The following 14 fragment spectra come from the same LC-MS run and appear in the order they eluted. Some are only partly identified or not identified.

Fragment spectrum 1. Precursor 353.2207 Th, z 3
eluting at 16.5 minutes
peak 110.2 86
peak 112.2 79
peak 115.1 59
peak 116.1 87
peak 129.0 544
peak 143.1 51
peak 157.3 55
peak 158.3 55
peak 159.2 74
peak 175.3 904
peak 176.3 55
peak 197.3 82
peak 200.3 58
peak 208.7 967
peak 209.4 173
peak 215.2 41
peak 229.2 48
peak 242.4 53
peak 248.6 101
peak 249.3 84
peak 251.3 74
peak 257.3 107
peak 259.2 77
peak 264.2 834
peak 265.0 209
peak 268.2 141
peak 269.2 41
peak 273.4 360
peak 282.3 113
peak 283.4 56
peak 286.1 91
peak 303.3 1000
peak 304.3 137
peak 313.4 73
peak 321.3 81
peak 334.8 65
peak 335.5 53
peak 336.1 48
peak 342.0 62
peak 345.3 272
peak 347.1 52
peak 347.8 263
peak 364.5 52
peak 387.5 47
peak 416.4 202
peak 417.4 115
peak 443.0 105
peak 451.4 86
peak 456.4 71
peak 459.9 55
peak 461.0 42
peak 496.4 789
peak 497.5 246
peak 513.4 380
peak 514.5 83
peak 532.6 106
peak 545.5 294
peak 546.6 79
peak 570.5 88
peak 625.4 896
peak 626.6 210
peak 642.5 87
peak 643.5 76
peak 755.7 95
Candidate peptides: no reliable match

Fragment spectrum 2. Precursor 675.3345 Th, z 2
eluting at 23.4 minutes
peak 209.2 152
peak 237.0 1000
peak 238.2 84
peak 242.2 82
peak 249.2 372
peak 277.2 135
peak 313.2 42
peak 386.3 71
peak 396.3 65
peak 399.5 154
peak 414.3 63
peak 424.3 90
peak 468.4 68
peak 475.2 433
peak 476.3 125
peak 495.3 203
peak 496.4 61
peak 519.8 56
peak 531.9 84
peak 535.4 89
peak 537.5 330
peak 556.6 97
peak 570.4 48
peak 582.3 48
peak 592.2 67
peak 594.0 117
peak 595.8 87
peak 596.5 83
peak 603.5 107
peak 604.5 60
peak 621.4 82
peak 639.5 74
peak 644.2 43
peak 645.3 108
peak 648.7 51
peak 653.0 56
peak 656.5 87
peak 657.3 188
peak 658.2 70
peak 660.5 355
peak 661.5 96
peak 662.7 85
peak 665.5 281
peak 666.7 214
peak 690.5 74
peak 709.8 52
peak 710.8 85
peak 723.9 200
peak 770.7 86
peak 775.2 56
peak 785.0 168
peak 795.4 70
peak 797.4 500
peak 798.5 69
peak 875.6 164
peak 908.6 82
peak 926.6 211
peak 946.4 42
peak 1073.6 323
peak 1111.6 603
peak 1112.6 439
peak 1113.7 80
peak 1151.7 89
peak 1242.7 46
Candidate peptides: no reliable match

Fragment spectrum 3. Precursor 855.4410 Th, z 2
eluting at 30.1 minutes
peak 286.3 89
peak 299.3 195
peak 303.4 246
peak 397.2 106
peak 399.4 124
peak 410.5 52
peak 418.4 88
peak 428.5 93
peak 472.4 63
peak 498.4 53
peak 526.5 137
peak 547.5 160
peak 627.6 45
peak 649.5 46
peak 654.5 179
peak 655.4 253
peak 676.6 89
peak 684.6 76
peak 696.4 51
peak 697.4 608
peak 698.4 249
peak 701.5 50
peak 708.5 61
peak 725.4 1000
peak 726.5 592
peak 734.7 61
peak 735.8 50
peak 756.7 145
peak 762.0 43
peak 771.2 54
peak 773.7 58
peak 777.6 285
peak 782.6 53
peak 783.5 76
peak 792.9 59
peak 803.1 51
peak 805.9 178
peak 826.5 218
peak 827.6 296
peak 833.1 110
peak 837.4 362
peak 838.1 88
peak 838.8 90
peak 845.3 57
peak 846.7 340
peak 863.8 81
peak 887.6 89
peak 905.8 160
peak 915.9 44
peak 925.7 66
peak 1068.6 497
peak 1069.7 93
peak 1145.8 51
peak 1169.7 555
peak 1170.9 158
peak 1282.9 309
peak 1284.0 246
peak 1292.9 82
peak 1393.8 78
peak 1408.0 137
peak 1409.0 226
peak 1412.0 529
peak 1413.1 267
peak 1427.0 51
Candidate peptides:
  IK(+57.02)ELTYQTEEDRK (40%)
  (+57.02)-IKELTYQTEEDRK (30%)
Too few site-determining ions to place the modification firmly.
Annotated peaks under the best match:
y9 1169.7
y11 1412.0
y8 1068.6
parent-H2O(2+) 846.7
y10 1282.9
y6 777.6
y11 M+1 1413.1
y10 M+1 1284.0
y2 303.4
b2 299.3
b6 805.9
y4 547.5
y7 905.8
b11 1408.0
y8 M+1 1069.7
b3 428.5
y5 676.6
y7-H2O 887.6
y2-NH3 286.3
y3 418.4
b10 1292.9
y11-H2O 1393.8
b12(2+) 782.6
b3-H2O 410.5
b9-H2O 1145.8

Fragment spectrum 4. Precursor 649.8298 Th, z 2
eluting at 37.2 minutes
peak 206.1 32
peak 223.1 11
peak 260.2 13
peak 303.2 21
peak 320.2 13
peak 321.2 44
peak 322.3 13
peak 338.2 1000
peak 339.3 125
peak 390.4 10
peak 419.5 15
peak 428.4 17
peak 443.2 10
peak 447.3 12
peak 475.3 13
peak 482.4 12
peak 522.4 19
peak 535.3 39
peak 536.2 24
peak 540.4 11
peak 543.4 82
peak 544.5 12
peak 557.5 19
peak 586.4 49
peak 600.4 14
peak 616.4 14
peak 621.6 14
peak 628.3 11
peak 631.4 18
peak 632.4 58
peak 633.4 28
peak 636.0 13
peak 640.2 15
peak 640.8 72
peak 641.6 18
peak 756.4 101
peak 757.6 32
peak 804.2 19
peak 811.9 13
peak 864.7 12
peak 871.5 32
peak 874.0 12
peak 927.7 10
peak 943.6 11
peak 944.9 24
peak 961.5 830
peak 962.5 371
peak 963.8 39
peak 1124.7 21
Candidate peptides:
  HSIFTPQ(+0.98)TNPR (25%)
  NGAKGEPGARGER (5%)
Annotated peaks under the best match:
b3 338.2
y8 961.5
y8 M+1 962.5
parent-H2O(2+) 640.8
b5 586.4
b3-NH3 321.2
b10 1124.7

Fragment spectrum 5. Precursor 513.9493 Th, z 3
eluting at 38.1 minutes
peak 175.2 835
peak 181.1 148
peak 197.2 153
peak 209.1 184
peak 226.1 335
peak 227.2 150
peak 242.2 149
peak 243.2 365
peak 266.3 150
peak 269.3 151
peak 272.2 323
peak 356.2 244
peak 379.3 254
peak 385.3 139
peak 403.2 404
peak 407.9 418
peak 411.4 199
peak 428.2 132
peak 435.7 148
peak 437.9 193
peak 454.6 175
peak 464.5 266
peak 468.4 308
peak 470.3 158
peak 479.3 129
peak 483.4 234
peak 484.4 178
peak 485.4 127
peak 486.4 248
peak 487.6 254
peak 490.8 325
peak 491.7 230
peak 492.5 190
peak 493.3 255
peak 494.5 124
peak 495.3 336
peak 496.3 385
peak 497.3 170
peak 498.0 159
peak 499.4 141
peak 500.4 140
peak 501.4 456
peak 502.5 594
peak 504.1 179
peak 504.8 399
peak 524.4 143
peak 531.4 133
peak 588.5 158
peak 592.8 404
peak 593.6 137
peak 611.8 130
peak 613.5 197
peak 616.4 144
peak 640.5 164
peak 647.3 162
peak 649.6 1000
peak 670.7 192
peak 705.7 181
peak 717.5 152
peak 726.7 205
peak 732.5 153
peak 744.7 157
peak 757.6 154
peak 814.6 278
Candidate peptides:
  NQLKELPEK(+57.02)MPR (30%)
  NQLKELPE(+57.02)KMPR (25%)
  NQLK(+57.02)ELPEKMPR (15%)
Too few site-determining ions to place the modification firmly.
Annotated peaks under the best match:
y10(2+) 649.6
y1 175.2
y6(2+) 407.9
y3 403.2
y9(2+) 592.8
b2 243.2
b2-NH3 226.1
y2 272.2
y6 814.6
y7(2+) 464.5
b3 356.2
b5 613.5
y5 717.5

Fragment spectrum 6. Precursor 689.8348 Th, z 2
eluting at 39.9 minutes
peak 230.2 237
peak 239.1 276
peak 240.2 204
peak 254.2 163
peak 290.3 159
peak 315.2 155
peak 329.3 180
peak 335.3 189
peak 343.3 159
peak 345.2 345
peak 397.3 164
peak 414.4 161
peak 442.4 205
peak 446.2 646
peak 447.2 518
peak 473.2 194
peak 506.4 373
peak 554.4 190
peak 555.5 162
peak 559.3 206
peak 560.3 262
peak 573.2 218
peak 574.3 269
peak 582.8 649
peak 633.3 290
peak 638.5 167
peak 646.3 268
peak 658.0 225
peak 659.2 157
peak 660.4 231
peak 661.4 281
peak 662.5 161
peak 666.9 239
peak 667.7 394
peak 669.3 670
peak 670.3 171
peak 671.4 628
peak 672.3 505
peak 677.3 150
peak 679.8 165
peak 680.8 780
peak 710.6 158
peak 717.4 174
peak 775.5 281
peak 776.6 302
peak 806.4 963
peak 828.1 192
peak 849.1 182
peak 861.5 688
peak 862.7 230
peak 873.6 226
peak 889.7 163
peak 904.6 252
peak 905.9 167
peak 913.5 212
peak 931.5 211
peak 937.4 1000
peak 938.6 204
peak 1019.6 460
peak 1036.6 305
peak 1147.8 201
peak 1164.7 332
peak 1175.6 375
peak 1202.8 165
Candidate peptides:
  LTGAVMHYGNMK(+57.02) (45%)
  LTGAVMHYGNM(+57.02)K (25%)
Too few site-determining ions to place the modification firmly.
Annotated peaks under the best match:
y7 937.4
y6 806.4
parent-H2O(2+) 680.8
y5 669.3
y10(2+) 582.8
b11 1175.6
y4 506.4
y10 1164.7
y8 1036.6
y11(2+) 633.3
b8 873.6
b6 573.2
b5 442.4
y7 M+1 938.6
y9(2+) 554.4
y2 335.3
y5 M+1 670.3
b3-H2O 254.2
a5 414.4
b4 343.3
a4 315.2

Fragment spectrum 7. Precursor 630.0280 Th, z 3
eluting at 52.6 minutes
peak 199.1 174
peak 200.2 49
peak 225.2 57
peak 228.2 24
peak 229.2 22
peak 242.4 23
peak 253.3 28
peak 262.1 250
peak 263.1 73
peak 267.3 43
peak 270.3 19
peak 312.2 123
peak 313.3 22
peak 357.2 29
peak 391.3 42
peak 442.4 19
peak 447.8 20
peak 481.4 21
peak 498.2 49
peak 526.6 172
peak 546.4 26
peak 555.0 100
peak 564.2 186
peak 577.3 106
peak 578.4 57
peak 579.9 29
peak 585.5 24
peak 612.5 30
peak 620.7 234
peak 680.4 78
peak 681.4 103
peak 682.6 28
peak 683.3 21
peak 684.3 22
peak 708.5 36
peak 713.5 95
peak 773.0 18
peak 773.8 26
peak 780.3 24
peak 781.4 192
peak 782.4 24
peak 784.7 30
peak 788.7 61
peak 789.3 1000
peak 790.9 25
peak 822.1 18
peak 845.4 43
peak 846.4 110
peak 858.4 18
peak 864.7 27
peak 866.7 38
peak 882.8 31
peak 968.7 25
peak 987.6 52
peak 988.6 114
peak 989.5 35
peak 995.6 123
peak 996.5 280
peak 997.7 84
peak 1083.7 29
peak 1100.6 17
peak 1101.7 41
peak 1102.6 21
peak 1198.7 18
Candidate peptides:
  VVLPNGKPVAQ(+0.98)APLQEAR (75%)
  VVLPN(+0.98)GKPVAQAPLQEAR (10%)
Too few site-determining ions to place the modification firmly.
Annotated peaks under the best match:
y15(2+) 789.3
b5(2+) 262.1
y16(3+) 564.2
b2 199.1
y15(3+) 526.6
b3 312.2
y6 713.5
y16(2+) 845.4
b4-H2O 391.3
b7 708.5
y10 1083.7
y2-H2O 228.2
y13(2+) 683.3

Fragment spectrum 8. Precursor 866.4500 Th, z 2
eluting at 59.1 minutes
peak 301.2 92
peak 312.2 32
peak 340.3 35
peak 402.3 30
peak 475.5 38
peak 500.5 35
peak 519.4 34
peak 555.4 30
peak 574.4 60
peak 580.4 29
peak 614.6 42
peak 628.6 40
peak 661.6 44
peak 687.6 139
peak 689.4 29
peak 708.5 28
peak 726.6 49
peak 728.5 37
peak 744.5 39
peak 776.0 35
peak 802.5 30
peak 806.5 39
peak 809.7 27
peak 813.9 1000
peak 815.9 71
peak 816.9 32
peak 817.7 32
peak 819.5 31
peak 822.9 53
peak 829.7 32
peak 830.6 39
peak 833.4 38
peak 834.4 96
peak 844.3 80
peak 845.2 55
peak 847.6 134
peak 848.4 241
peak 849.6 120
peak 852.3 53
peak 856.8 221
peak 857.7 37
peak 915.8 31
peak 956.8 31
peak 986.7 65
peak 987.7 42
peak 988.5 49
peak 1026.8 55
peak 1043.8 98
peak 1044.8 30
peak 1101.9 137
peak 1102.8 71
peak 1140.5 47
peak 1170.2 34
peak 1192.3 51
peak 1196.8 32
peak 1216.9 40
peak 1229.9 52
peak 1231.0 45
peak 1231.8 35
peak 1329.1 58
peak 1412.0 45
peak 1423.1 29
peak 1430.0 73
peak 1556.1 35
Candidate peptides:
  YHTVKDALDIVYHR isolated at M+2 (90%)
Annotated peaks:
parent-H2O(2+) 856.8
y5 687.6
y9 1101.9
b9 1043.8
b2 301.2
y12 1430.0
y9 M+1 1102.8
y8 986.7
y4 574.4
y11 1329.1
b9-NH3 1026.8
y10 1229.9
b6-H2O 726.6
y10 M+1 1231.0
y12-H2O 1412.0
y8 M+1 987.7
b6 744.5
y3 475.5
b13 1556.1
y7 915.8
b9 M+1 1044.8
b3 402.3
y6 802.5

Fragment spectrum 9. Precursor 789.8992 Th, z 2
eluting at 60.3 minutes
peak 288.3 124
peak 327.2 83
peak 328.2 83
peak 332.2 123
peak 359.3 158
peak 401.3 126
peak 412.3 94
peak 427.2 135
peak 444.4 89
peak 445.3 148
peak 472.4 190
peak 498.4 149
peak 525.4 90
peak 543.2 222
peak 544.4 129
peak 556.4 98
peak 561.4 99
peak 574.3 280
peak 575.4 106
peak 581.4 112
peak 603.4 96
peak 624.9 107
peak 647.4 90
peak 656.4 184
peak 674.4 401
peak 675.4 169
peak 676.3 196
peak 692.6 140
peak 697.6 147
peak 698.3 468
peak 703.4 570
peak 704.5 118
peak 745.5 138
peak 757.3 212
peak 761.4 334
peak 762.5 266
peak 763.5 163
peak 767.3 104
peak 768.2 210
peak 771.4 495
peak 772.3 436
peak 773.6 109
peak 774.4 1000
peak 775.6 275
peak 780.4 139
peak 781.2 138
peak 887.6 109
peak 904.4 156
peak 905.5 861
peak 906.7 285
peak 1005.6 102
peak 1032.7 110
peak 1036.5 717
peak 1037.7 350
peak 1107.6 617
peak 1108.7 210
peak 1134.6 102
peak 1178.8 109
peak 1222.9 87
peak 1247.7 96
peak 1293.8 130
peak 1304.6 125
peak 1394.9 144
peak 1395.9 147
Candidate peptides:
  AITDAAMMAEELK(+57.02)K (70%)
Annotated peaks:
y6 774.4
y7 905.5
y8 1036.5
y9 1107.6
y5 703.4
y12(2+) 698.3
b7 674.4
y8 M+1 1037.7
y4 574.3
y6 M+1 775.6
b6 543.2
y9 M+1 1108.7
b5 472.4
b7 M+1 675.4
y3 445.3
y3-H2O 427.2
b4 401.3
y2 332.2
y5 M+1 704.5
y4 M+1 575.4
b11 1134.6
y11(2+) 647.4

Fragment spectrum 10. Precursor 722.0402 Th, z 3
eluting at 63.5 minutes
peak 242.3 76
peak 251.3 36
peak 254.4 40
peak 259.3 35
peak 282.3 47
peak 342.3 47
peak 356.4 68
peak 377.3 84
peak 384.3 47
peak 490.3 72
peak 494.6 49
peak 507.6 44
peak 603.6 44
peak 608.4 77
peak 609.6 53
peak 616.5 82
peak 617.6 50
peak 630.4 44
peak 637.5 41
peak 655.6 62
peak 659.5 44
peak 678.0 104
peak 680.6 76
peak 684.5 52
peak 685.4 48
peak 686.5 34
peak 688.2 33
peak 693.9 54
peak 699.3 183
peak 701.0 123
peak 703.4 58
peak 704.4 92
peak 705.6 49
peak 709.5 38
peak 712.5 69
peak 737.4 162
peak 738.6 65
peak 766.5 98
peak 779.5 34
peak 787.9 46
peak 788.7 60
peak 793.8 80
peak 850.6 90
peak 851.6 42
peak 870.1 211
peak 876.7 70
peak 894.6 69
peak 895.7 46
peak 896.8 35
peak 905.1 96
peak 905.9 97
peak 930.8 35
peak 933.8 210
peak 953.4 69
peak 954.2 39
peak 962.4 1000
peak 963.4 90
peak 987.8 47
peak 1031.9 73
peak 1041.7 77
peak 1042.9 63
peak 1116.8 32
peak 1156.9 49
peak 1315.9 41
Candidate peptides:
  LKNAYEESLEHLETFK(+57.02)R (70%)
Annotated peaks:
y15(2+) 962.4
y5 737.4
y14(2+) 905.1
y6 850.6
y4 608.4
b2 242.3
y3-NH3 490.3
b3 356.4
y5 M+1 738.6
y2-H2O 342.3
y12(2+) 787.9
y6 M+1 851.6
y8 1116.8

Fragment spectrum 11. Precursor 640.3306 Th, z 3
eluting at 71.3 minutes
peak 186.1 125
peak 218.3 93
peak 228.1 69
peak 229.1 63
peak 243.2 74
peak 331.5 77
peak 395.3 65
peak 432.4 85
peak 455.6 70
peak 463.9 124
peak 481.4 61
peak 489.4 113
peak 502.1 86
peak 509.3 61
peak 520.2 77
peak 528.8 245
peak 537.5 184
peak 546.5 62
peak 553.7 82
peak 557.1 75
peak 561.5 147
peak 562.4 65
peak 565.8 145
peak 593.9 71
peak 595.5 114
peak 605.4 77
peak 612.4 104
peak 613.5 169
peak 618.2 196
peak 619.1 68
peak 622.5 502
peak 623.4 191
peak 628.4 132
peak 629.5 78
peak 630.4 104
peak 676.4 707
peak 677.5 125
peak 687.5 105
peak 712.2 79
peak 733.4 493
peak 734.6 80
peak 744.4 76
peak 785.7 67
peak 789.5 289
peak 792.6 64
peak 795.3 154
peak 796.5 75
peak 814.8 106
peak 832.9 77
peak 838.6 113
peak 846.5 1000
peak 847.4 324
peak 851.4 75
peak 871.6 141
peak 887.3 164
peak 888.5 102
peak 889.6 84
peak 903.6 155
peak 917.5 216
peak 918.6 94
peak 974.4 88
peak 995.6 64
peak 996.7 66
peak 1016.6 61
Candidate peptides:
  (+57.02)-VKNLTEEMAGLDETIAK (30%)
  VK(+57.02)NLTEEMAGLDETIAK (20%)
  VKNLTEEM(+57.02)AGLDETIAK (10%)
Too few site-determining ions to place the modification firmly.
Annotated peaks under the best match:
y8 846.5
y6 676.4
b11(2+) 622.5
y8 M+1 847.4
y7 789.5
y9 917.5
b9(2+) 537.5
b5 613.5
b16(2+) 887.3
b14(2+) 795.3
y5 561.5
b10(2+) 565.8
b7 871.6
y6 M+1 677.5
b5-H2O 595.5
y9 M+1 918.6
y2 218.3
b8(2+) 502.1
y4 432.4
y3 331.5
b13(2+) 744.4
b15(2+) 851.4
y7(2+) 395.3
y5 M+1 562.4

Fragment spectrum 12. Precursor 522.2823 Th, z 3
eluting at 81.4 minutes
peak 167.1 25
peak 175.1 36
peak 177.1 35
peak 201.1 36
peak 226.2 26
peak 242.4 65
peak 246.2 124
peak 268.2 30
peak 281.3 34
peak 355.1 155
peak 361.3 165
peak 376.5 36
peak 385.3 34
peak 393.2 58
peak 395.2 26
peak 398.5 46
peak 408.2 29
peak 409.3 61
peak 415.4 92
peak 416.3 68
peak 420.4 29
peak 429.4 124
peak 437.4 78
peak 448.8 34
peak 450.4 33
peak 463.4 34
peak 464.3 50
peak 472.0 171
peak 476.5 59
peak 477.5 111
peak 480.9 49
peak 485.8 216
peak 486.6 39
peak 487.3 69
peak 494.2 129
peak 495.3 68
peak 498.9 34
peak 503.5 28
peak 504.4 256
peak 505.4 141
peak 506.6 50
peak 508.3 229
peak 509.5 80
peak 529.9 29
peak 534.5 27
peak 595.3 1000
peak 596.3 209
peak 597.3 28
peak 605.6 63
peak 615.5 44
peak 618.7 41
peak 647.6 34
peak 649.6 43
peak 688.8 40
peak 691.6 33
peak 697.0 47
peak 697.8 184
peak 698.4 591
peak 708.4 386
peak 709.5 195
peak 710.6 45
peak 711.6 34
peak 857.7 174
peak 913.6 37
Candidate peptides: no confident match

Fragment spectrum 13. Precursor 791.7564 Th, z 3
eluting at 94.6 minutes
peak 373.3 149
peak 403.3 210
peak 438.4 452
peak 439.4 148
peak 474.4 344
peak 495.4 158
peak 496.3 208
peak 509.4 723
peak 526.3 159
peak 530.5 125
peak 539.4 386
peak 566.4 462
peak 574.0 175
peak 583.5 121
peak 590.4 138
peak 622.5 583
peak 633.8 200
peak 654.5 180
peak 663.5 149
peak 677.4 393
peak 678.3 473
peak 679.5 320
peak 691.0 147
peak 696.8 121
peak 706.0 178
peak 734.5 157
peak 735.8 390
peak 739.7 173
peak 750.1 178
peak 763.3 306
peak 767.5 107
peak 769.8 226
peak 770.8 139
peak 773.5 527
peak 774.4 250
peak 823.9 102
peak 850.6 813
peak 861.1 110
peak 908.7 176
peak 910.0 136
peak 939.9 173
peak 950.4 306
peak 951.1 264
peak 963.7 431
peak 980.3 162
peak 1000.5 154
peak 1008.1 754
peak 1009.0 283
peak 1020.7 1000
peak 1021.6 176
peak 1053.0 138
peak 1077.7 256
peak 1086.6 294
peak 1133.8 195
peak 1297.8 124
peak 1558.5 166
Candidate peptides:
  AMGVDPQQK(+57.02)VELGIDLLAYGAK (55%)
  AMGVDPQQKVE(+57.02)LGIDLLAYGAK (15%)
Too few site-determining ions to place the modification firmly.
Annotated peaks under the best match:
y10 1020.7
y8 850.6
y18(2+) 1008.1
y5 509.4
y6 622.5
y4 438.4
y9 963.7
b12(2+) 677.4
y7 735.8
b5 474.4
y17(2+) 950.4
y20(2+) 1086.6
y11 1133.8
b13(2+) 706.0
y10 M+1 1021.6
y4 M+1 439.4

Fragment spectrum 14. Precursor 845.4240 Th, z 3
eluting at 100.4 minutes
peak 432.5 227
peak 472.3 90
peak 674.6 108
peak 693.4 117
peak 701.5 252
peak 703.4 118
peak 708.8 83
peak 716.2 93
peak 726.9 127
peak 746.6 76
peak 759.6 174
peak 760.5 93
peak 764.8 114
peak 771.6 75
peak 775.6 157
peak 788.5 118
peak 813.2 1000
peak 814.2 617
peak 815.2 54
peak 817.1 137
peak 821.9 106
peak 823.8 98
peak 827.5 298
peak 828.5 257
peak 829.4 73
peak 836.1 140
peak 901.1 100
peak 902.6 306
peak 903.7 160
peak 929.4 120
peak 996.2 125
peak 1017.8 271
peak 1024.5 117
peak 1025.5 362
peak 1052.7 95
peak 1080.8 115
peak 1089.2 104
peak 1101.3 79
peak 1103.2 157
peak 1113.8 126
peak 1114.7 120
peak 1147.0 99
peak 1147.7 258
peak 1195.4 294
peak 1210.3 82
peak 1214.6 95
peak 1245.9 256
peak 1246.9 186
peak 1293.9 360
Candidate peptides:
  LEDEC(+57.02)SELK(+57.02)KDIDDLELTLAK (30%)
  LEDEC(+57.02)SELKK(+57.02)DIDDLELTLAK (25%)
  LEDEC(+57.02)SELKKD(+57.02)IDDLELTLAK (5%)
Too few site-determining ions to place the modification firmly.
Annotated peaks under the best match:
y8 902.6
y9 1017.8
y11 1245.9
y4 432.5
y11 M+1 1246.9
b12(2+) 759.6
y8 M+1 903.7
b13(2+) 817.1
y6 674.6
y18(2+) 1089.2
y15(2+) 901.1
y19(2+) 1147.0

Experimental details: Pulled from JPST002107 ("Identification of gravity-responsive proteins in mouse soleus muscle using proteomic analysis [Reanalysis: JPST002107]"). The sample derives from Mus musculus. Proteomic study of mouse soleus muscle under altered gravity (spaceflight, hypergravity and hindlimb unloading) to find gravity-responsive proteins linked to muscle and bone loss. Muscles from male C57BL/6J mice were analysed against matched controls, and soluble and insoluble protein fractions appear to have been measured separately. For digestion, trypsin was used. Note that the data were acquired on LTQ Orbitrap Elite with CID fragmentation. Low-resolution MS/MS; allow 0.5 m/z on fragment masses.